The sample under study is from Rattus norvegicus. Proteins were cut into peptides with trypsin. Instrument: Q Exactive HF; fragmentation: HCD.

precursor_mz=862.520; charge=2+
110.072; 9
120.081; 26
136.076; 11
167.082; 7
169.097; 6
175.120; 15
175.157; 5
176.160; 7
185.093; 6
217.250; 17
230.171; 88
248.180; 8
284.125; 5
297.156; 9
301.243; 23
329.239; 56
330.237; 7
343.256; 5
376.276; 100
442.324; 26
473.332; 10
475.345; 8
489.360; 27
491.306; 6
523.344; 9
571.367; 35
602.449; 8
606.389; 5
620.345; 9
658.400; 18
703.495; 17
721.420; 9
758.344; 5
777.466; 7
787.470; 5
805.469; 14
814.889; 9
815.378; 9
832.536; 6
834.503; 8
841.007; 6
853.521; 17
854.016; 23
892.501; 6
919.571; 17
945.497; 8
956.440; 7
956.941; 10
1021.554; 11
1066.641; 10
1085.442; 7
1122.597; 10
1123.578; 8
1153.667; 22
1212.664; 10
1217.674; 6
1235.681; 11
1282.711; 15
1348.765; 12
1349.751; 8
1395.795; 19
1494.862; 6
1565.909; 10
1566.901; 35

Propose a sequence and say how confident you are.
(tmt)-VLESFSETLLK(tmt) (firm)

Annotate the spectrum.
| m/z | ion |
|---|---|
| 376.276 | y1 |
| 230.171 | whole tag |
| 329.239 | b1 |
| 571.367 | b3 |
| 489.360 | y2 |
| 120.081 | immonium F |
| 442.324 | b2 |
| 301.243 | a1 |
| 854.016 | precursor-NH3^2 |
| 1153.667 | y8 |
| 1395.795 | y10 |
| 658.400 | b4 |
| 919.571 | y6 |
| 703.495 | y4 |
| 853.521 | precursor-H2O^2 |
| 1282.711 | y9 |
| 805.469 | b5 |
| 1348.765 | b10 |
| 1021.554 | b7 |
| 1235.681 | b9 |
| 1122.597 | b8 |
| 1066.641 | y7 |
| 602.449 | y3 |
| 1217.674 | b9-H2O |
| 892.501 | b6 |
| 832.536 | y5 |

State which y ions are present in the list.
y1, y2, y3, y4, y5, y6, y7, y8, y9 and y10.

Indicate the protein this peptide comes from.
Tubulin-specific chaperone D (Tbcd, A0A8I5ZJB6), residues 1020 to 1030 (other genes whose proteins hold it: 1).

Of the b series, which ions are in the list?
b1, b2, b3, b4, b5, b6, b7, b8, b9 and b10.